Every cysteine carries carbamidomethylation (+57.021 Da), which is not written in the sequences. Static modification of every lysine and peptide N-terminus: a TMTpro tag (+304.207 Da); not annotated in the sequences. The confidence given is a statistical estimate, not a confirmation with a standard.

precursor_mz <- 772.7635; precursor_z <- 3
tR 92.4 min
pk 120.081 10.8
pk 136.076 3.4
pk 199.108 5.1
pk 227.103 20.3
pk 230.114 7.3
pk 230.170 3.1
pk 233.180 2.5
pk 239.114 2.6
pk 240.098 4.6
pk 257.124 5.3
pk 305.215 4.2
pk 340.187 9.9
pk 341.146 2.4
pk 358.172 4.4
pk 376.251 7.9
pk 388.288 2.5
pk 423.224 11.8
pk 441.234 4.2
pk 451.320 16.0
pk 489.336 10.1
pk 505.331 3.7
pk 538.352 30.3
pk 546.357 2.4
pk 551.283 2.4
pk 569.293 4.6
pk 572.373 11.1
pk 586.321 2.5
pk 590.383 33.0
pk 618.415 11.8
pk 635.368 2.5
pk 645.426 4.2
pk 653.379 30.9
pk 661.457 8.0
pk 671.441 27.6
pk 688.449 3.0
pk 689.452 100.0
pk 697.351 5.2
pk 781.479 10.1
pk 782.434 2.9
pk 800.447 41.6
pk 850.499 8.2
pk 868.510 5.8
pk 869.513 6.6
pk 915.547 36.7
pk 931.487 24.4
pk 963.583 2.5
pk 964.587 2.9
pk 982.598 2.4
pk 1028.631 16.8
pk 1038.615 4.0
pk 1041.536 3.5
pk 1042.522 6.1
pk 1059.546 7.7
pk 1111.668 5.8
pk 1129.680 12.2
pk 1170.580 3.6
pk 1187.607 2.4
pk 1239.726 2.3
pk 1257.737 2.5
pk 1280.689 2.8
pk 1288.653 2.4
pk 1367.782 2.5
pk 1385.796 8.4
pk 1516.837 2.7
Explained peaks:
689.452	b4
800.447	y4
915.547	b6
590.383	b3
653.379	y3
538.352	y2
671.441	b4-H2O
931.487	y5
227.103	PE internal
1028.631	b7
451.320	y1
1129.680	b8
572.373	b3-H2O
120.081	immonium F
489.336	b2
340.187	PEL internal
1385.796	b10
661.457	a4
376.251	b1
1059.546	y6
230.114	TQ internal
1042.522	y6-NH3
1111.668	b8-H2O
257.124	QQ internal
697.351	PELTQQ internal
199.108	PE-CO internal
569.293	PELTQ internal
358.172	TQQ internal
305.215	cleaved tag
441.234	PELT internal
1170.580	y7-NH3
1041.536	y6-H2O
782.434	y4-H2O
1516.837	b11
635.368	y3-H2O
1257.737	b9
1367.782	b10-H2O
1288.653	y8
1187.607	y7
1239.726	b9-H2O
Top candidate: ALTVPELTQQMFDSK
Certainty: confident, 99%
Mods: only the fixed ones
Error: -0.2 ppm
Bond coverage: 13 of 14
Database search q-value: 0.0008

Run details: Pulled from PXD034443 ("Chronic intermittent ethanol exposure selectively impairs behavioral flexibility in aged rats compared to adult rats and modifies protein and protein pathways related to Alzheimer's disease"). Derived from Rattus norvegicus. The sample: material: hippocampus; time: aged (70 weeks old at start); tmt mix: ethanol gavage and water gavage rats; fraction: 5. Proteolysis: trypsin. Tandem mass spectra were obtained on Q Exactive HF.